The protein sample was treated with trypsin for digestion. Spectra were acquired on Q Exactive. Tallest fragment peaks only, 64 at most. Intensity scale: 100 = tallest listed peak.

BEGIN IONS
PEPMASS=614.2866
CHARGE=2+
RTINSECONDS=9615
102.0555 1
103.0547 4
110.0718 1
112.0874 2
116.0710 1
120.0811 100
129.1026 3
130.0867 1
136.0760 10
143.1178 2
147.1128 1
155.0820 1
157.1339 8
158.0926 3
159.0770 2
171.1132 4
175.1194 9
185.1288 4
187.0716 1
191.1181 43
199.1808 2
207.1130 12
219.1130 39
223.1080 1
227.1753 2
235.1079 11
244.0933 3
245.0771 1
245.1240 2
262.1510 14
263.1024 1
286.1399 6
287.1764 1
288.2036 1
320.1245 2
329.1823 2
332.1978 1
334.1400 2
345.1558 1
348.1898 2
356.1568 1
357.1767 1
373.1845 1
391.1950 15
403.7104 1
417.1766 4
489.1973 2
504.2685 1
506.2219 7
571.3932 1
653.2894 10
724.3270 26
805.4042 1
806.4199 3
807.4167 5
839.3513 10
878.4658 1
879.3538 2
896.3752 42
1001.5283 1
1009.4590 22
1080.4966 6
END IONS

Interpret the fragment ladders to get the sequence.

The neutral mass is 1226.559 Da for the 2+ precursor at m/z 614.2866.

Series: y; read from: C-terminus; start: water plus a proton (19.018):
y1 175.1194: +156.1016 = R
y2 262.1510: +87.0316 = S
y3 391.1950: +129.0440 = E
y4 506.2219: +115.0269 = D
y5 653.2894: +147.0675 = F
y6 724.3270: +71.0376 = A
y7 839.3513: +115.0243 = D
y8 896.3752: +57.0239 = G
y9 1009.4590: +113.0838 = L/I
y10 1080.4966: +71.0376 = A
Step from the final y ion to the whole peptide (MH+): 147.07 = F

b series | from N-terminus | start H+ (1.007):
b2 219.1130: +218.1057 = possibly A + F
b3 332.1978: +113.0848 = L/I

Answer: the peptide is FALGDAFDESR, with calculated mass 1226.557 Da. Telling L from I takes more than these masses.

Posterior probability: 0.99
Identified fragments: 102.0555 [immonium E], 112.0874 [immonium R-NH3], 120.0811 [immonium F], 143.1178 [internal-LG-CO], 157.1339 [internal-AL-CO], 158.0926 [y1-NH3], 159.0770 [internal-DA-CO], 171.1132 [internal-LG], 175.1194 [y1], 185.1288 [internal-AL], 187.0716 [internal-DA], 191.1181 [a2], 219.1130 [b2], 235.1079 [internal-FD-CO], 244.0933 [internal-GDA], 245.0771 [internal-DE], 245.1240 [y2-NH3], 262.1510 [y2], 263.1024 [internal-FD], 286.1399 [internal-LGD], 332.1978 [b3], 334.1400 [internal-DAF], 357.1767 [internal-ALGD], 373.1845 [y3-H2O], 391.1950 [y3], 489.1973 [y4-NH3], 506.2219 [y4], 653.2894 [y5], 724.3270 [y6], 839.3513 [y7], 879.3538 [y8-NH3], 896.3752 [y8], 1009.4590 [y9], 1080.4966 [y10]